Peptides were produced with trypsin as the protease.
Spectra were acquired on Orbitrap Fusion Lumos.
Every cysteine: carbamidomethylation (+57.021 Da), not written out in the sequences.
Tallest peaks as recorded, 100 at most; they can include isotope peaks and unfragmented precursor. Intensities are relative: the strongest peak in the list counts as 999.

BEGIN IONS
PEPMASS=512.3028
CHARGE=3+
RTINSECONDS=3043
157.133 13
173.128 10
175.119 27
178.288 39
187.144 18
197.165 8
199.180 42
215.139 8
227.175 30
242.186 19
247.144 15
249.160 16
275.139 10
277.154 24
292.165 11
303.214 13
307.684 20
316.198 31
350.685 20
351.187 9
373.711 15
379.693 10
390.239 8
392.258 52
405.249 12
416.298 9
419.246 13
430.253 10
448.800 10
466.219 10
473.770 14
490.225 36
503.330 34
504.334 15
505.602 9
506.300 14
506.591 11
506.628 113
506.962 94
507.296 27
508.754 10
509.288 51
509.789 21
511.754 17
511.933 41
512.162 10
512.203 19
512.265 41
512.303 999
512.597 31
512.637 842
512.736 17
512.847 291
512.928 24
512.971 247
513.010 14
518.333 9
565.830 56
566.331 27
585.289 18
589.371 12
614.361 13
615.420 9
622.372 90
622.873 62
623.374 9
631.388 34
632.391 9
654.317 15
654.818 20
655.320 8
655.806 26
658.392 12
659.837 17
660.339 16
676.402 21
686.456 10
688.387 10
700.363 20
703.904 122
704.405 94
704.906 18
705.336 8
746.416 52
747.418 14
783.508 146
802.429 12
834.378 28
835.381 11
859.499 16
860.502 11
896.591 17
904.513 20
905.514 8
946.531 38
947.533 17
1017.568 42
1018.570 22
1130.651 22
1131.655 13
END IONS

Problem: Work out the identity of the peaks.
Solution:
175.119: y1 +R
303.214: y2 +K
416.298: y3 +L
503.330: y4 +S
631.388: y5 +Q
316.198: y5 2+
746.416: y6 +D
373.711: y6 2+
859.499: y7 +L
430.253: y7 2+
946.531: y8 +S
473.770: y8 2+
1017.568: y9 +A
509.288: y9 2+
1130.651: y10 +L
565.830: y10 2+
622.372: y11 2+ +L
703.904: y12 2+ +Y
292.165: b2 +KY
405.249: b3 +L
518.333: b4 +L
589.371: b5 +A
676.402: b6 +S
904.513: b8 +LD
614.361: y5-NH3
307.684: y5-NH3 2+
275.139: b2-NH3
658.392: b6-H2O
506.300: p-H2O 3+
506.628: p-NH3 3+
512.303: p 3+
199.180: internal LL-CO
227.175: internal LL
242.186: internal LK
249.160: internal YL-CO
277.154: internal YL
390.239: internal YLL
504.334: y4 M+1
506.962: p-NH3 3+ M+1
507.296: p-NH3 3+ M+2
509.789: y9 2+ M+1
512.637: p 3+ M+1
566.331: y10 2+ M+1
622.873: y11 2+ M+1
623.374: y11 2+ M+2
632.391: y5 M+1
704.405: y12 2+ M+1
704.906: y12 2+ M+2
747.418: y6 M+1
860.502: y7 M+1
905.514: b8 M+1
947.533: y8 M+1
1018.570: y9 M+1
1131.655: y10 M+1

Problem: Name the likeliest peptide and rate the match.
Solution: KYLLASLDQSLKR (0.99)
Probable co-eluting peptide: GVTHFYEPLDAER/3 at m/z 511.92, with y4 490.225, y6 700.363, b6 705.336, b7 834.378